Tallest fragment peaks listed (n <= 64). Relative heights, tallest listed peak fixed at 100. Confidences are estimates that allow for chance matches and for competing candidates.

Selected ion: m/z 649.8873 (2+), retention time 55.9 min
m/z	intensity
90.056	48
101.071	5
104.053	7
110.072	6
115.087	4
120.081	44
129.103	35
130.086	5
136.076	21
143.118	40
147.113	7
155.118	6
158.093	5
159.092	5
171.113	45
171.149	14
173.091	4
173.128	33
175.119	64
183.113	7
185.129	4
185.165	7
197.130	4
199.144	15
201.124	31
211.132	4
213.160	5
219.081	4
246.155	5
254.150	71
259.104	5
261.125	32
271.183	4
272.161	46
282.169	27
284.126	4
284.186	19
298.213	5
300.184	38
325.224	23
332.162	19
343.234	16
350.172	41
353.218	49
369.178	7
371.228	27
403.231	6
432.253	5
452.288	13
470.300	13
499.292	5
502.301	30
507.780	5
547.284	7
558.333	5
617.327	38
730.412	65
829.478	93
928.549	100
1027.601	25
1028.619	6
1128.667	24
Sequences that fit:
* VATVVVLDVLDR	99%
Formula: C58H103N15O18
Theoretical neutral mass: 1297.7606 Da
Share of listed intensity explained: 64%
Cleavages seen: 9 of 11
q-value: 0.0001
Species: Myxococcus xanthus
Order not shown by the fragments: V1-A2, L10-D11
Peaks accounted for: 143.118 [a2], 158.093 [y1-NH3], 171.113 [b2], 171.149 [int(VV-CO)], 173.091 [int(AT)], 173.128 [int(TV-CO)], 175.119 [y1], 183.113 [int(TV-H2O)], 185.165 [int(VL-CO)], 199.144 [int(VV)], 201.124 [int(TV)], 213.160 [int(VL)], 254.150 [b3-H2O], 272.161 [b3], 298.213 [int(VVV)], 343.234 [a4], 353.218 [b4-H2O], 371.228 [b4], 403.231 [y3], 452.288 [b5-H2O], 470.300 [b5], 502.301 [y4], 617.327 [y5], 730.412 [y6], 829.478 [y7], 928.549 [y8], 1128.667 [y10]

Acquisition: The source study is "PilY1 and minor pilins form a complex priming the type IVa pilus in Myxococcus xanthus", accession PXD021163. The sample originates from Myxococcus xanthus DK 1622. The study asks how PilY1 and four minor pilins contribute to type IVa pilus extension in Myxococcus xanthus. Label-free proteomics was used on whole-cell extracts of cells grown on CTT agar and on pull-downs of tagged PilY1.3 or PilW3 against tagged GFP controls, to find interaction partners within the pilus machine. Protein digestion was performed with trypsin. The spectra were recorded on Q Exactive.